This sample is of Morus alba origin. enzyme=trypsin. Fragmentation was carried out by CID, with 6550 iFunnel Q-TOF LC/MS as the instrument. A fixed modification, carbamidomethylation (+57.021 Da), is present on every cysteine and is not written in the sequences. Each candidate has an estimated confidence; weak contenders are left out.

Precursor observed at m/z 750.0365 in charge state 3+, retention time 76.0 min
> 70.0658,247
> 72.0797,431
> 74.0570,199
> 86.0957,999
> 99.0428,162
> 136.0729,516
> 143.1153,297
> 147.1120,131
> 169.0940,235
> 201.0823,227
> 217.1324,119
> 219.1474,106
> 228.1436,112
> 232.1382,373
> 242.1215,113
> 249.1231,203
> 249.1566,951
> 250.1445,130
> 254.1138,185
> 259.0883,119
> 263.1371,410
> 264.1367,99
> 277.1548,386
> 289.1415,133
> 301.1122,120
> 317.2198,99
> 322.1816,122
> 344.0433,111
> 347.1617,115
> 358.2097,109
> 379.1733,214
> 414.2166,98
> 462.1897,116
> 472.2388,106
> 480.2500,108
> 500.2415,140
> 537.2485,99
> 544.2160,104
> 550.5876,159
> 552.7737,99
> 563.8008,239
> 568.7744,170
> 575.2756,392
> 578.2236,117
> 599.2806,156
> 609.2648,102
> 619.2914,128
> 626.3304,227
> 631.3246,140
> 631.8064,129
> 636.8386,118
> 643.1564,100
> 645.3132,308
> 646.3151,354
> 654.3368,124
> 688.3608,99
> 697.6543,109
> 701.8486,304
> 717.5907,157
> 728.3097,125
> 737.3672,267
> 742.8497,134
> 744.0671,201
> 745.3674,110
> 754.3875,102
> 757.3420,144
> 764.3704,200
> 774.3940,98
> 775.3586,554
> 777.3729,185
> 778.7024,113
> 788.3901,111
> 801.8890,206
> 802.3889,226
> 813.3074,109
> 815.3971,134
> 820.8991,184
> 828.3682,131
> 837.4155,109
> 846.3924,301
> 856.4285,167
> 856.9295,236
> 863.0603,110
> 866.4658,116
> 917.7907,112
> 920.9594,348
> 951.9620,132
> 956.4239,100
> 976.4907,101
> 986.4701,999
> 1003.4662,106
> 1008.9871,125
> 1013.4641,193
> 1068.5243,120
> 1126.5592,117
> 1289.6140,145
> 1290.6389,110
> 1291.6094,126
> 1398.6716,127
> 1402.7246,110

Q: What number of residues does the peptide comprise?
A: The peptide is 20 residues long.

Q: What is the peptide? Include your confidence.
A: LYMEARPLEEGLAEAIDDGR [very high, 99%]

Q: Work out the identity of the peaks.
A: y2 (232.1382), y3 (347.1617), y4 (462.1897), y5 (575.2756), y6 (646.3151), y7 (775.3586), y8 (846.3924), y9^2 (480.2500), y16^2 (856.4285), y17^2 (920.9594), y18^2 (986.4701), b2 (277.1548), b6 (764.3704), b11 (1289.6140), b11^2 (645.3132), b12 (1402.7246), b12^2 (701.8486), b13^2 (737.3672), b14^2 (801.8890), b15^2 (837.4155), b18^2 (1008.9871), y7-H2O (757.3420), y7-H2O^2 (379.1733), y8-H2O (828.3682), y10-NH3^2 (500.2415), a2 (249.1566), int(AR) (228.1436), immonium P (70.0658), immonium L/I (86.0957), immonium Y (136.0729), b14^2 M+1 (802.3889), y16^2 M+1 (856.9295)

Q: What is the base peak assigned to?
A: At m/z 86.0957: immonium L/I, corresponding to the immonium ion of leucine or isoleucine.